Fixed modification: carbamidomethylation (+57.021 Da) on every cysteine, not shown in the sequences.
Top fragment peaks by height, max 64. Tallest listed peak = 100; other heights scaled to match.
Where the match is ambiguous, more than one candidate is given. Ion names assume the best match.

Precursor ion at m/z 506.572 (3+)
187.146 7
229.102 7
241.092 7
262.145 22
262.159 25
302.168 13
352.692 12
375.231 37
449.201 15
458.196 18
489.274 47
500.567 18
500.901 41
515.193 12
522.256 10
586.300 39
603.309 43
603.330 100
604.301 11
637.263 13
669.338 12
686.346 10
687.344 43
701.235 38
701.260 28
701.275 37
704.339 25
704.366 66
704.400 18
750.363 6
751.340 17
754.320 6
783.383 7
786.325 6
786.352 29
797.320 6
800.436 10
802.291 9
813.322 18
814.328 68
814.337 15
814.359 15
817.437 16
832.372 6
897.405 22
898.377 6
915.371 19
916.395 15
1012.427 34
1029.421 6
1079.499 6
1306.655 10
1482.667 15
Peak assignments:
mz,ion
375.231,y3 +LSR
489.274,y4 +N
603.330,y5 +N
302.168,y5^2
704.366,y6 +T
352.692,y6^2
817.437,y7 +I
515.193,b4
701.260,b6 +AD
814.337,b7 +I
915.371,b8 +T
458.196,b8^2
1029.421,b9 +N
586.300,y5-17
686.346,y6-18
687.344,y6-17
800.436,y7-17
500.567,precursor-18^3
500.901,precursor-17^3
Best hit: TEHM[Oxidation]ADITNNLSR (99%)
Mods: oxidation on M4
Monoisotopic mass: 1516.6940 Da
Cleavages seen: 6 of 12
Source protein: Programmed cell death 6-interacting protein (D915_006038, A0A4E0RX62)
Location: 635-647
Protein's organism: Fasciola hepatica
Observed mass: 1516.694 Da

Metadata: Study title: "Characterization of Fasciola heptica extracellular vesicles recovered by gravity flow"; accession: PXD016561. Sampled organism(s): Fasciola hepatica. Extracellular vesicles from 5 h adult worm excretory-secretory culture, concentrated by gravity flow dialysis (1000 kDa) and 0.2 µm filtered; in-solution trypsin digestion, C18 stage tip, nanoLC-ESI-MS/MS on Orbitrap Fusion, Mascot/Scaffold search. Sample details: material: extracellular vesicles from excretory-secretory products; time: adult stage, 5 h culture; extract: gravity flow dialysis isolation. Digested with trypsin.